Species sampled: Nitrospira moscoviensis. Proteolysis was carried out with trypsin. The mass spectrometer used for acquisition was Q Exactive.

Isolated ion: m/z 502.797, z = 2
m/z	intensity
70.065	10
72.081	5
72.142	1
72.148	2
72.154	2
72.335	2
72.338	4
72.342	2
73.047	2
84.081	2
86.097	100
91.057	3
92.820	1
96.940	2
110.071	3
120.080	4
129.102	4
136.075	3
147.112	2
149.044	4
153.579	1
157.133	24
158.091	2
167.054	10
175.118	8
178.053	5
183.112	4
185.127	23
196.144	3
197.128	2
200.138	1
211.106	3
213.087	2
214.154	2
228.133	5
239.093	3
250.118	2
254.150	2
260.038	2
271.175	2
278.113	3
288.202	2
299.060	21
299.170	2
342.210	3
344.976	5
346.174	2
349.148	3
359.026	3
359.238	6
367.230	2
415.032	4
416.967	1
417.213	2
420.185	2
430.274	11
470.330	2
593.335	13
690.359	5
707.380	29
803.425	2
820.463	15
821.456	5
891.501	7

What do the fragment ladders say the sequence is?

In neutral form, the 2+ precursor at m/z 502.797 has a mass of 1003.579 Da.

y series, reading in from the C-terminus, initial value water plus a proton (19.018):
y1 175.118: +156.100 = R
y2 288.202: +113.084 = L/I
y3 359.238: +71.036 = A
y4 430.274: +71.036 = A
y5 593.335: +163.061 = Y
y6 707.380: +114.045 = N
y7 820.463: +113.083 = L/I
y8 891.501: +71.038 = A
How far from the last y ion to MH+? 113.09 = L/I

The spectrum matches LAINYAALR, whose calculated mass is 1003.581 Da. The steps do not tell L from I, so the letters chosen there are not shown by the ladders.

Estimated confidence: secure
Interpreted peaks:
86.097	L/I immonium
707.380	y6+
157.133	a2+
185.127	b2+
820.463	y7+
593.335	y5+
430.274	y4+
175.118	y1+
891.501	y8+
359.238	y3+
690.359	y6-NH3+
228.133	int IN
136.075	Y immonium
342.210	y3-NH3+
349.148	int NYA
278.113	int NY
271.175	y2-NH3+
420.185	int NYAA
299.170	int AIN
288.202	y2+
250.118	int NY-CO
158.091	y1-NH3+
200.138	int IN-CO